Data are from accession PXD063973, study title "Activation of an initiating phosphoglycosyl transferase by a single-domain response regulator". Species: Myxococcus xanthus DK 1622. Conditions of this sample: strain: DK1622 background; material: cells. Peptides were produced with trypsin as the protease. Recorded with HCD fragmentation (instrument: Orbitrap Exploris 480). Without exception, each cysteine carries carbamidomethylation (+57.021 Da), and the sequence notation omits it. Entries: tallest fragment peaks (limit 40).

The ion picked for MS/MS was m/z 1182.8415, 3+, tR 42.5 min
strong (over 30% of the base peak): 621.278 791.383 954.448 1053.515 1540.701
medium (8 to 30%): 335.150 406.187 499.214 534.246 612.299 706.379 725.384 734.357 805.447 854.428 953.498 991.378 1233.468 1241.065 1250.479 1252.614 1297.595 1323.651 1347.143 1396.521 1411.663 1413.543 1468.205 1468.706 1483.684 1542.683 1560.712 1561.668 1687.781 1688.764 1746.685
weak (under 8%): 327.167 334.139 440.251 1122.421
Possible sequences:
1. VNTCSEGNEMQYFGELFGCAAQVYGLSQACR (99%)
Modified residues: only the fixed ones; Formula: C149H224N42O51S4; Calculated mass: 3545.5108 Da; Precursor mass error: -2.3 ppm; Matched intensity: 64%; Protein match: Lipoprotein (MXAN_1468, Q1DC98); Residues: 87-117; Species: Myxococcus xanthus; Observed mass: 3545.503 Da; Order not shown by the fragments: V1-E9, F13-E15, A21-Q22, C30-R31
Ion assignments: [(334.139, "internal FGE"), (335.150, "y2"), (406.187, "y3"), (534.246, "y4"), (621.278, "y5"), (734.357, "y6"), (791.383, "y7"), (954.448, "y8"), (991.378, "b9"), (1053.515, "y9"), (1122.421, "b10"), (1250.479, "b11"), (1252.614, "y11"), (1323.651, "y12"), (1396.521, "b12-NH3"), (1413.543, "b12"), (1483.684, "y13"), (1540.701, "y14"), (1687.781, "y15"), (1746.685, "b15")]